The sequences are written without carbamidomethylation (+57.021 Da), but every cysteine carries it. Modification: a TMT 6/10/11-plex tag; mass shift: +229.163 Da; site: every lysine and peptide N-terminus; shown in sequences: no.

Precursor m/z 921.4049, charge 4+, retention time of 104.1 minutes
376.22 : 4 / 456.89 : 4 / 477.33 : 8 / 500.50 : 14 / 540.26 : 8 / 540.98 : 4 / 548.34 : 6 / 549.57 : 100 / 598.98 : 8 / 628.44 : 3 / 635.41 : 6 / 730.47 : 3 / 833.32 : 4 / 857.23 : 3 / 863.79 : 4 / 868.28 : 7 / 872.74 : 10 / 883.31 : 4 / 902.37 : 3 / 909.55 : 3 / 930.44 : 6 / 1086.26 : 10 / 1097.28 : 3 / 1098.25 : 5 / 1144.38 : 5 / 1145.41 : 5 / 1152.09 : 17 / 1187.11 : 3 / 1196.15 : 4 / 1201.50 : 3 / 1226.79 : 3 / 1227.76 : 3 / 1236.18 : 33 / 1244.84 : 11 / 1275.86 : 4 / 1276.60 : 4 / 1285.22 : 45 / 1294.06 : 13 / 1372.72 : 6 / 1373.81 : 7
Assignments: 376.22 is y1+, 477.33 is y2+, 548.34 is y3+, 635.41 is y4+, 833.32 is y6+, 598.98 is y9++, 628.44 is b4+, 1372.72 is b11+, 902.37 is y7-H3PO4+, 500.50 is y8-H3PO4++, 1086.26 is b18-H3PO4++, 1244.84 is b21-H3PO4++, 549.57 is y8++ or y9-H3PO4++
Shortlist:
* LTALNDSSLDLSMDS(ph)DNS(ph)MSVPS(ph)PTSATK (confidence 30%)
* LTALNDSSLDLS(ph)MDS(ph)DNSMSVPS(ph)PTSATK (confidence 10%)
* LTALNDSSLDLSMDSDNS(ph)MS(ph)VPS(ph)PTSATK (confidence 10%)
* LTALNDSSLDLSMDS(ph)DNSMS(ph)VPS(ph)PTSATK (confidence 10%)
* other (confidence 40%)
Too few site-determining ions to place the modification firmly.
Observed mass: 3681.590 Da

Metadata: The origin of the sample is Homo sapiens. Conditions of this sample: strain: HEK293T; material: cells; extract: phosphopeptide enrichment (Fe-NTA); fraction: 5. Proteins were subjected to digestion with trypsin. The mass spectrometer used was Orbitrap Fusion Lumos, with CID as the fragmentation method. Fragments were measured at unit resolution, so match them within 0.5 m/z.